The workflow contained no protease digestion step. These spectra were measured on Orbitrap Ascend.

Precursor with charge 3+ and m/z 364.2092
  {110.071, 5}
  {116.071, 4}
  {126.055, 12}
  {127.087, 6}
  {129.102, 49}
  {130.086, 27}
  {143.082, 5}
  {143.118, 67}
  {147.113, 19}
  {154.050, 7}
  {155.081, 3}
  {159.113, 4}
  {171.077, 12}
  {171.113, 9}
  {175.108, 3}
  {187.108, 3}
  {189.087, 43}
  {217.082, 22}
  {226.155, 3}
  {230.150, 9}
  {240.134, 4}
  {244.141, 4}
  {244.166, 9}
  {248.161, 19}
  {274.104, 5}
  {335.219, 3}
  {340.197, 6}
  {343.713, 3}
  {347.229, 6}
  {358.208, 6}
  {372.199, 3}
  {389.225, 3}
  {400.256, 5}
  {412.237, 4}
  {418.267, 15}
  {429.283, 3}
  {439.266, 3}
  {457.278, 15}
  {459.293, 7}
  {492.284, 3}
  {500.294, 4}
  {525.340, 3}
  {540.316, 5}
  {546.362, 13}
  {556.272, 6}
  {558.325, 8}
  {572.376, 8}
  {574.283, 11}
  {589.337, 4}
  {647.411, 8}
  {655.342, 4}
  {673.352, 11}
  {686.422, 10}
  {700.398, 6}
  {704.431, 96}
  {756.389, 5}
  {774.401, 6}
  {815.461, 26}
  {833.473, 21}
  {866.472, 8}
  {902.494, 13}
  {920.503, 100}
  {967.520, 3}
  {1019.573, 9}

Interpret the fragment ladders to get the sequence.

Precursor at m/z 364.2092 and 3+, hence neutral mass 1089.606 Da.

We read the y series from the C-terminus, starting from water plus a proton (19.018):
y1 147.113: +128.095 = K
y2 248.161: +101.048 = T
y3 347.229: +99.068 = V
y4 418.267: +71.038 = A
y5 546.362: +128.095 = K
y6 647.411: +101.049 = T
y7 704.431: +57.020 = G
y8 833.473: +129.042 = E
y9 920.503: +87.030 = S
y10 1019.573: +99.070 = V
Last y ion to whole peptide (MH+): 71.04 = A

Beginning at a proton (1.007), read the b ions from the N-terminus:
b2 171.113: +170.106 = a gap that fits A + V, or G + L/I (order open)
b 673.352: +502.239 = an unread stretch

The sequence assigned to this spectrum is AVSEGTKAVTK, and its computed mass is 1089.603 Da.

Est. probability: 99%
Peak assignments:
- 116.071: y2-NH3 2+
- 129.102: y1-H2O
- 130.086: y1-NH3
- 143.118: a2
- 147.113: y1
- 159.113: VS-CO internal
- 171.113: b2
- 187.108: VS internal
- 189.087: SE-CO internal
- 217.082: SE internal
- 230.150: a3
- 240.134: b3-H2O
- 248.161: y2
- 274.104: SEG internal
- 343.713: y7-H2O 2+
- 347.229: y3
- 358.208: precursor-H2O 3+
- 400.256: y4-H2O
- 418.267: y4
- 546.362: y5
- 647.411: y6
- 655.342: b7-H2O
- 673.352: b7
- 686.422: y7-H2O
- 704.431: y7
- 815.461: y8-H2O
- 833.473: y8
- 902.494: y9-H2O
- 920.503: y9
- 1019.573: y10
Probably co-isolated: RSQKPVM(+15.99)VK, charge 3, m/z 363.55; its peaks: b2 244.141, b3 372.199, y4 492.284, b4 500.294, y5 589.337